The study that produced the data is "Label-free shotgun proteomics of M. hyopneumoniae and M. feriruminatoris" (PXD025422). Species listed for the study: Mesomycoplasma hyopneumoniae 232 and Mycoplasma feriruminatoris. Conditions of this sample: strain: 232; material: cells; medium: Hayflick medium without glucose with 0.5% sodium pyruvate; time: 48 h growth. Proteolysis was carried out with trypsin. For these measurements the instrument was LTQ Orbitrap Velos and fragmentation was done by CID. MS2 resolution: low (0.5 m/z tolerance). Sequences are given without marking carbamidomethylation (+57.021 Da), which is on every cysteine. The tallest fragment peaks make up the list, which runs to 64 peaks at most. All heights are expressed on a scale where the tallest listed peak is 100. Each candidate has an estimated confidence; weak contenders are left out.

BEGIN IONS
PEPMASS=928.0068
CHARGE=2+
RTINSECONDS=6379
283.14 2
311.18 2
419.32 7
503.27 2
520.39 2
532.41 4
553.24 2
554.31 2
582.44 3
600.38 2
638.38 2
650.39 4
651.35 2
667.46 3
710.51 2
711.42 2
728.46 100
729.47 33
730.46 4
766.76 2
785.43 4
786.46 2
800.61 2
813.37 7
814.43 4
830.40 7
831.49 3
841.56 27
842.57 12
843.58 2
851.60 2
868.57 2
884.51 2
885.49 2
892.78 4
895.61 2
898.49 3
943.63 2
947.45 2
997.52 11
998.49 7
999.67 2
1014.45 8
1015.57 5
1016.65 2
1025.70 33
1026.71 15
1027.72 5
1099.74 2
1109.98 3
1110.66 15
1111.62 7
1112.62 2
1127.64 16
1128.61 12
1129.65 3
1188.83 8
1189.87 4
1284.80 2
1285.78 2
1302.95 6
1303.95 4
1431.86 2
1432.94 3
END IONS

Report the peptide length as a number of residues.
It has 16 residues.

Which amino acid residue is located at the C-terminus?
That is lysine (K).

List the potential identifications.
YFLENYLAIPVISGQK (firm, 99%)

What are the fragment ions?
y7 728.46, y10 1025.70, y7 13C 729.47, y8 841.56, b9 1127.64, y10 13C 1026.71, b9-NH3 1110.66, b9 13C 1128.61, y8 13C 842.57, b8-NH3 997.52, b8 1014.45, y11 1188.83, b6 830.40, b9-NH3 13C 1111.62, y4 419.32, b8-NH3 13C 998.49, b6-NH3 813.37, y12 1302.95, b8 13C 1015.57, b5-NH3 650.39, b6-NH3 13C 814.43, y5 532.41, y11 13C 1189.87, y12 13C 1303.95, b5 667.46, b6 13C 831.49, y7-NH3 711.42, y13 1431.86, b4 553.24, y7-H2O 710.51, y12-H2O 1284.80, b2 311.18, b5-NH3 13C 651.35

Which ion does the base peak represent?
The peak at m/z 728.46 is y7: the last 7 residues (PVISGQK), charge 1+.